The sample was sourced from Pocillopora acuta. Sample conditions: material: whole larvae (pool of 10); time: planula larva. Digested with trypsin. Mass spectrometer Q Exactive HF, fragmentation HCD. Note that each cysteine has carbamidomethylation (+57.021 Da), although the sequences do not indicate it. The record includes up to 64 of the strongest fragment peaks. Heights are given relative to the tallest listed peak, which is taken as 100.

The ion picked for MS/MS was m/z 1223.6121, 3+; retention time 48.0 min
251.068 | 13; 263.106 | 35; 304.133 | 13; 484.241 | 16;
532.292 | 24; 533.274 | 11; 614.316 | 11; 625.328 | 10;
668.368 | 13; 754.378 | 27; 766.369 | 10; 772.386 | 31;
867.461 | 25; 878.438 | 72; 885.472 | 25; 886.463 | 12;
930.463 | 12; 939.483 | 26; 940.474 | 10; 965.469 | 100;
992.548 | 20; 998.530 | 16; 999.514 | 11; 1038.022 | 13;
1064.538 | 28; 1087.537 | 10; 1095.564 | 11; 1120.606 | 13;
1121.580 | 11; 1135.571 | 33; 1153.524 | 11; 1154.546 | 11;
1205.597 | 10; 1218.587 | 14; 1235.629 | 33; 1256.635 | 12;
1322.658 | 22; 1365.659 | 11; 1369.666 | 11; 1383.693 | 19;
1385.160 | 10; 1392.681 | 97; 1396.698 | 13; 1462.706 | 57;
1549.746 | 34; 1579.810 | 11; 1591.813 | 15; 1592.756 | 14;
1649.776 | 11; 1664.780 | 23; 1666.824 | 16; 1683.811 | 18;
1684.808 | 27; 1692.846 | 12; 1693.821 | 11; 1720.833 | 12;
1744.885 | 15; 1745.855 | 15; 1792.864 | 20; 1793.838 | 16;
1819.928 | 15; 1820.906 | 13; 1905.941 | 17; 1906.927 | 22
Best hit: GAATALESALPPELGASNILQDSPTEAVSPFTQETR
Probability: 90%
Close rivals: none
Elemental formula: C158H254N42O58
Error: -2.0 ppm
Intensity explained: 50%
Bonds covered: 15 of 35
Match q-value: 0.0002
Protein: Uncharacterized protein (PMEA_00023829, A0AAU9XI14)
Location: 5806-5841
Order taken from the database: G1-L6, S8-A9, P11-I19, T25-E26, P30-T32, Q33-R36
Identified fragments: y4 (533.274), b7 (614.316), b9-H2O (754.378), y14-H2O++ (766.369), b9 (772.386), b10-H2O (867.461), y7 (878.438), b10 (885.472), y8 (965.469), y9 (1064.538), y10 (1135.571), y12 (1365.659), y26-H2O++ (1383.693), y26++ (1392.681), y13 (1462.706), y14 (1549.746), y30++ (1592.756), y15 (1664.780), y16 (1792.864), y17 (1905.941)